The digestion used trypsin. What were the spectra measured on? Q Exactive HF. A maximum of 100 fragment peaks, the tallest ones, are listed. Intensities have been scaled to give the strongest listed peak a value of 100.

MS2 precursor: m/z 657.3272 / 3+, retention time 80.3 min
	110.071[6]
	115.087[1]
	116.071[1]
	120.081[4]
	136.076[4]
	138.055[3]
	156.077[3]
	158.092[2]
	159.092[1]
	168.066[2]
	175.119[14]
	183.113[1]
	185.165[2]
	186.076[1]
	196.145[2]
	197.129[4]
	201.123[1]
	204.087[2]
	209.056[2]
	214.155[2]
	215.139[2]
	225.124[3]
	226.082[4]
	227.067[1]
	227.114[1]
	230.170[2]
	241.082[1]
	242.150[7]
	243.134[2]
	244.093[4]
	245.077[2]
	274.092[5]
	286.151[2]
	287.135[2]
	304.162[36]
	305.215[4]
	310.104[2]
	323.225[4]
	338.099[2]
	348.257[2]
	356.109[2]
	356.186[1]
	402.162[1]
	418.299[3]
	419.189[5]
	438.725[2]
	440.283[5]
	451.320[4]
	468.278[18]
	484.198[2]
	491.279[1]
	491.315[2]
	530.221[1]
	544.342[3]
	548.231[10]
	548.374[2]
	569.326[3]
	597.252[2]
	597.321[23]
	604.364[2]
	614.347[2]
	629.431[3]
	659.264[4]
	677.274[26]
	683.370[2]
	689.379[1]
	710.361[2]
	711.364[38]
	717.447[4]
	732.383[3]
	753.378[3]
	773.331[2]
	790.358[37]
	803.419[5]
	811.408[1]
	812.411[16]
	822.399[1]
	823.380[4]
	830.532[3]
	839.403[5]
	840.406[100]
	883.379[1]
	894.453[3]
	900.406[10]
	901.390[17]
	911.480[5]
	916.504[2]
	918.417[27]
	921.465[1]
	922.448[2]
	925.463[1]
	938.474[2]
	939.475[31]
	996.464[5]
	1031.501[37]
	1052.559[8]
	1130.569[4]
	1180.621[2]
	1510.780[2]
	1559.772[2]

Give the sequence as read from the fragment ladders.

Precursor record: m/z 657.3272 | charge 3+ | neutral mass 1968.960 Da.

y series read C-terminus first; origin at water plus a proton (19.018):
y1 175.119: +156.101 = R
y2 304.162: +129.043 = E
y3 419.189: +115.027 = D
y4 548.231: +129.042 = E
y5 677.274: +129.043 = E
y6 790.358: +113.084 = L/I
y7 918.417: +128.059 = Q
y8 1031.501: +113.084 = L/I
y9 1130.569: +99.068 = V
From the final y ion to the full peptide (MH+): 839.40 = a stretch that the mass alone does not identify

b series, N-terminal residue first, counted from a proton (1.007):
b1 468.278: +467.271 = Y with the terminal +304.21
b2 597.321: +129.043 = E
b3 711.364: +114.043 = N
b4 840.406: +129.042 = E
b5 939.475: +99.069 = V
b6 1052.559: +113.084 = L/I
b7 1180.621: +128.062 = Q

So the match is [+304.2071]-YENEVLQLEEDER, and its mass works out to 1968.960 Da. These steps cannot tell L from I.

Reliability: 0.99
Marked peaks: 136.076 = Imm-Y, 158.092 = y1-NH3, 175.119 = y1, 214.155 = int. LQ-CO, 215.139 = int. LE-CO, 225.124 = int. LE-H2O, 226.082 = int. EN-H2O, 227.067 = int. ED-H2O, 242.150 = int. LQ, 243.134 = int. LE, 244.093 = int. EN, 245.077 = int. ED, 286.151 = y2-H2O, 287.135 = y2-NH3, 304.162 = y2, 305.215 = cleaved tag, 402.162 = y3-NH3, 419.189 = y3, 440.283 = a1, 468.278 = b1, 530.221 = y4-H2O, 548.231 = y4, 569.326 = a2, 597.321 = b2, 659.264 = y5-H2O, 677.274 = y5, 683.370 = a3, 711.364 = b3, 773.331 = y6-NH3, 790.358 = y6, 812.411 = a4, 822.399 = b4-H2O, 823.380 = b4-NH3, 840.406 = b4, 900.406 = y7-H2O, 901.390 = y7-NH3, 911.480 = a5, 918.417 = y7, 921.465 = b5-H2O, 922.448 = b5-NH3, 939.475 = b5, 1031.501 = y8, 1052.559 = b6, 1130.569 = y9, 1180.621 = b7